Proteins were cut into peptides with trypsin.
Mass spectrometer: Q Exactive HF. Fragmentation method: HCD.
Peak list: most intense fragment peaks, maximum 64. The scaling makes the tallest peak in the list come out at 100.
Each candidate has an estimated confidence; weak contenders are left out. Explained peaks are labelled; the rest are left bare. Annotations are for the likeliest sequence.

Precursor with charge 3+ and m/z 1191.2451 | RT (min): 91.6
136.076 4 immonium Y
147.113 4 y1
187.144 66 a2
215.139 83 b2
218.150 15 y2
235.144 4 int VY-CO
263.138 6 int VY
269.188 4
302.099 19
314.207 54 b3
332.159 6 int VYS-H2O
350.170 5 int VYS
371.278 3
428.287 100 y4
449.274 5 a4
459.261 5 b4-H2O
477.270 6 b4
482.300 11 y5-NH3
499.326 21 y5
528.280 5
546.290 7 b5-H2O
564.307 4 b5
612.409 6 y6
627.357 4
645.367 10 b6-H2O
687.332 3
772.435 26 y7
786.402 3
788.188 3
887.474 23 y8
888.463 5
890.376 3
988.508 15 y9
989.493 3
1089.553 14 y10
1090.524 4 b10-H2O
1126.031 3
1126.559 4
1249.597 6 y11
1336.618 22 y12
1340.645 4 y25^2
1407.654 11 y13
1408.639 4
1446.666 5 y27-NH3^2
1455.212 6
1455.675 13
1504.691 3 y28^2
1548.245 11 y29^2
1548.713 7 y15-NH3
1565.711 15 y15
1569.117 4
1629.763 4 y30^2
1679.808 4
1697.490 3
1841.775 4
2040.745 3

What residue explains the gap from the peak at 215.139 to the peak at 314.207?
The gap amounts to 99.068; the matching residue is valine (V) at residue mass 99.068.

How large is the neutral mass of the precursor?
Subtract 1.00728 from the m/z and multiply the result by 3: 3570.713 Da.

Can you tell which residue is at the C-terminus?
Lysine, written K.

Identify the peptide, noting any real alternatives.
  TIVYSVNDDTLTNDDKIVSAASC(+57.02)TTN(+0.98)C(+57.02)LAPLAK: 0.99

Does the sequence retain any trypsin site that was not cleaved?
Total missed: 1 (after K16).

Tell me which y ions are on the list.
y1, y2, y4, y5, y6, y7, y8, y9, y10, y11, y12, y13, y15, y25, y28, y29 and y30.

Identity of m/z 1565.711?
The peak at m/z 1565.711 comes from y15, that is, the last 15 residues (SAASCTTNCLAPLAK), charge 1+.